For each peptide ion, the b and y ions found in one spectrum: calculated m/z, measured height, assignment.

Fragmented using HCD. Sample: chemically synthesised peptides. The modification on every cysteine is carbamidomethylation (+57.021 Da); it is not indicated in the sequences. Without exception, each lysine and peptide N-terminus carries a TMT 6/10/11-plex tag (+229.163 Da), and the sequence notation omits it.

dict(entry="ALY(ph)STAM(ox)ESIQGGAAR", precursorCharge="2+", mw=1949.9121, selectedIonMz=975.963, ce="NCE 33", peaks=[(175.119, 43, "y1"), (246.156, 10, "y2"), (301.207, 100, "b1"), (374.215, 14, "y4"), (414.291, 57, "b2"), (431.236, 31, "y5"), (559.295, 25, "y6"), (657.321, 30, "b3"), (672.379, 11, "y7"), (744.353, 16, "b4"), (759.411, 39, "y8"), (845.401, 18, "b5"), (888.453, 28, "y9"), (916.438, 27, "b6"), (1035.489, 10, "y10"), (1063.473, 6, "b7"), (1192.516, 10, "b8"), (1207.574, 7, "y12"), (1294.606, 9, "y13"), (1520.691, 6, "b11"), (1650.719, 9, "y15")])

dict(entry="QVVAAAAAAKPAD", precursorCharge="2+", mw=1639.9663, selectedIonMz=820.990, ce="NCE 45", peaks=[(302.135, 6, "y3"), (358.229, 100, "b1"), (457.297, 57, "b2"), (556.366, 36, "b3"), (627.403, 28, "b4"), (659.393, 7, "y4"), (670.427, 3, "b10 2+"), (698.440, 19, "b5"), (730.430, 2, "y5"), (769.477, 16, "b6"), (801.467, 2, "y6"), (840.514, 11, "b7"), (911.551, 6, "b8"), (982.588, 3, "b9")])

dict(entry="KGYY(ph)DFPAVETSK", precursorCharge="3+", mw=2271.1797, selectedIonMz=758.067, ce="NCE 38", peaks=[(294.218, 4, "b1 2+"), (322.728, 2, "b2 2+"), (376.276, 17, "y1"), (404.260, 5, "b3 2+"), (463.308, 15, "y2"), (480.782, 5, "y7 2+"), (525.775, 5, "b4 2+"), (564.355, 27, "y3"), (583.288, 100, "b5 2+"), (587.428, 4, "b1"), (656.823, 37, "b6 2+"), (693.398, 32, "y4"), (705.349, 14, "b7 2+"), (740.868, 22, "b8 2+"), (790.402, 4, "b9 2+"), (792.466, 19, "y5"), (807.513, 1, "b3"), (854.923, 4, "b10 2+"), (863.504, 13, "y6"), (960.556, 19, "y7"), (1050.543, 2, "b4"), (1107.625, 7, "y8"), (1165.569, 9, "b5"), (1312.638, 5, "b6")])

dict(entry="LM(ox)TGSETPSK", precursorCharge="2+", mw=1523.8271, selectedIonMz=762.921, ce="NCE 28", peaks=[(343.254, 89, "b1"), (376.276, 33, "y1"), (463.308, 6, "y2"), (490.290, 31, "b2"), (560.361, 100, "y3"), (591.337, 15, "b3"), (591.797, 4, "y9 2+"), (648.359, 9, "b4"), (661.408, 57, "y4"), (735.391, 7, "b5"), (790.451, 15, "y5"), (864.433, 28, "b6"), (877.483, 9, "y6"), (934.504, 28, "y7"), (965.481, 26, "b7"), (1035.552, 20, "y8"), (1149.566, 4, "b9"), (1182.587, 15, "y9")])

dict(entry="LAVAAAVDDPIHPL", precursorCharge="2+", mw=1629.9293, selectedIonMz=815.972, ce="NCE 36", peaks=[(132.102, 2, "y1"), (229.155, 50, "y2"), (343.254, 21, "b1"), (366.214, 28, "y3"), (414.291, 35, "b2"), (479.298, 1, "y4"), (513.360, 42, "b3"), (576.350, 13, "y5"), (584.397, 42, "b4"), (655.434, 58, "b5"), (691.377, 4, "y6"), (701.898, 9, "b12 2+"), (726.471, 74, "b6"), (750.425, 1, "b13 2+"), (825.540, 28, "b7"), (940.567, 32, "b8"), (1055.593, 100, "b9"), (1118.584, 1, "y11"), (1152.646, 18, "b10"), (1265.730, 29, "b11"), (1288.690, 1, "y13"), (1402.789, 1, "b12")])

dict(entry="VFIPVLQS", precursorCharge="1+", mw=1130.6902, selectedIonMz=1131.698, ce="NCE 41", peaks=[(234.108, 2, "y2"), (329.239, 100, "b1"), (476.307, 96, "b2"), (589.391, 22, "b3"), (686.444, 2, "b4"), (785.512, 2, "b5")])

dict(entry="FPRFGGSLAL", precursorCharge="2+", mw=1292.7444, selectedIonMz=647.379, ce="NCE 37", peaks=[(132.102, 46, "y1"), (203.139, 60, "y2"), (377.239, 76, "b1"), (410.737, 5, "y8 2+"), (417.745, 5, "b5 2+"), (446.256, 9, "b6 2+"), (459.264, 1, "y9 2+"), (489.772, 63, "b7 2+"), (546.314, 84, "b8 2+"), (581.832, 100, "b9 2+"), (630.393, 4, "b3"), (664.366, 1, "y7"), (820.468, 3, "y8"), (834.482, 1, "b5"), (891.504, 3, "b6"), (917.520, 67, "y9"), (978.536, 15, "b7"), (1091.620, 11, "b8"), (1162.657, 5, "b9")])

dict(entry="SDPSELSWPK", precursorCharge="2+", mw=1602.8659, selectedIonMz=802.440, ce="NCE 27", peaks=[(317.202, 7, "b1"), (376.276, 5, "y1"), (432.229, 100, "b2"), (473.328, 65, "y2"), (616.314, 2, "b4"), (659.408, 9, "y3"), (745.357, 10, "b5"), (746.440, 8, "y4"), (858.441, 6, "b6"), (859.524, 5, "y5"), (945.473, 9, "b7"), (1131.552, 8, "b8"), (1172.651, 25, "y8")])

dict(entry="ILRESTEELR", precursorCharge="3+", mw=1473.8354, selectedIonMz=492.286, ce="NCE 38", peaks=[(175.119, 55, "y1"), (288.203, 100, "y2"), (306.723, 17, "b3 2+"), (324.172, 1, "y5 2+"), (343.254, 26, "b1"), (371.245, 6, "b4 2+"), (414.761, 3, "b5 2+"), (417.246, 15, "y3"), (456.338, 16, "b2"), (465.285, 8, "b6 2+"), (510.259, 2, "y8 2+"), (529.806, 42, "b7 2+"), (546.288, 16, "y4"), (566.801, 8, "y9 2+"), (594.327, 73, "b8 2+"), (647.336, 12, "y5"), (650.869, 10, "b9 2+"), (734.368, 12, "y6"), (863.411, 8, "y7"), (1058.604, 1, "b7"), (1187.647, 2, "b8")])

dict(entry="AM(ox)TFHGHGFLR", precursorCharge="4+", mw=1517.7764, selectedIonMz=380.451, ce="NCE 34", peaks=[(175.119, 43, "y1"), (218.139, 8, "y3 2+"), (246.650, 1, "y4 2+"), (275.149, 21, "y7 3+"), (288.203, 62, "y2"), (301.207, 91, "b1"), (315.180, 17, "y5 2+"), (343.171, 7, "b7 3+"), (343.690, 27, "y6 2+"), (412.220, 100, "y7 2+"), (417.212, 3, "b5 2+"), (435.271, 26, "y3"), (445.723, 2, "b6 2+"), (448.243, 24, "b2"), (485.754, 12, "y8 2+"), (492.293, 74, "y4"), (514.253, 1, "b7 2+"), (536.278, 3, "y9 2+"), (542.763, 4, "b8 2+"), (549.290, 18, "b3"), (629.352, 27, "y5"), (686.373, 53, "y6"), (696.359, 6, "b4"), (823.432, 3, "y7"), (833.418, 1, "b5"), (890.439, 1, "b6")])

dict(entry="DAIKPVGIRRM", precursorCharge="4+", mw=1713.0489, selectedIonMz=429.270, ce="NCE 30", peaks=[(345.197, 18, "b1"), (414.747, 7, "y7 2+"), (416.234, 25, "b2"), (443.792, 100, "b4 2+"), (457.294, 32, "y10 3+"), (470.306, 7, "b9 3+"), (529.318, 7, "b3"), (570.363, 4, "b7 2+")])

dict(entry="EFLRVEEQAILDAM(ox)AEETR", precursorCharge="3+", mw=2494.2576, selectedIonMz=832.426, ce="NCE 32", peaks=[(175.119, 27, "y1"), (276.167, 78, "y2"), (359.213, 13, "b1"), (388.237, 11, "b4 2+"), (405.209, 16, "y3"), (502.292, 29, "b6 2+"), (506.281, 7, "b2"), (534.252, 7, "y4"), (566.814, 29, "b7 2+"), (605.289, 13, "y5"), (630.843, 29, "b8 2+"), (666.361, 62, "b9 2+"), (722.904, 58, "b10 2+"), (779.446, 31, "b11 2+"), (823.361, 29, "y7"), (836.959, 100, "b12 2+"), (872.478, 18, "b13 2+"), (938.388, 13, "y8"), (1051.472, 7, "y9"), (1164.557, 4, "y10"), (1444.800, 4, "b10")])

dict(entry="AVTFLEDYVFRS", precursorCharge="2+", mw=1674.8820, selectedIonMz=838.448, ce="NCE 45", peaks=[(262.151, 16, "y2"), (301.207, 100, "b1"), (400.276, 48, "b2"), (409.219, 9, "y3"), (501.323, 48, "b3"), (508.288, 6, "y4"), (648.392, 50, "b4"), (671.351, 46, "y5"), (761.476, 18, "b5"), (786.378, 8, "y6"), (890.518, 6, "b6"), (915.421, 2, "y7"), (1005.545, 33, "b7"), (1028.505, 2, "y8"), (1168.609, 2, "b8"), (1175.573, 1, "y9"), (1276.621, 2, "y10")])

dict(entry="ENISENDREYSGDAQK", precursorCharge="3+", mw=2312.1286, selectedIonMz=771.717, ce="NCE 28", peaks=[(359.213, 13, "b1"), (376.276, 14, "y1"), (417.730, 2, "y6 2+"), (473.256, 6, "b2"), (499.261, 2, "y7 2+"), (504.334, 8, "y2"), (575.371, 92, "y3"), (586.340, 9, "b3"), (594.296, 14, "b8 2+"), (641.833, 77, "y9 2+"), (658.818, 10, "b9 2+"), (673.372, 7, "b4"), (690.398, 3, "y4"), (699.347, 4, "y10 2+"), (740.349, 7, "b10 2+"), (747.420, 12, "y5"), (756.368, 29, "y11 2+"), (783.865, 4, "b11 2+"), (802.414, 13, "b5"), (812.376, 2, "b12 2+"), (820.889, 6, "y12 2+"), (834.452, 6, "y6"), (864.405, 6, "y13 2+"), (869.890, 100, "b13 2+"), (916.457, 2, "b6"), (920.947, 3, "y14 2+"), (969.437, 5, "b15 2+"), (977.969, 8, "y15 2+"), (997.515, 5, "y7"), (1031.484, 18, "b7"), (1126.558, 3, "y8")])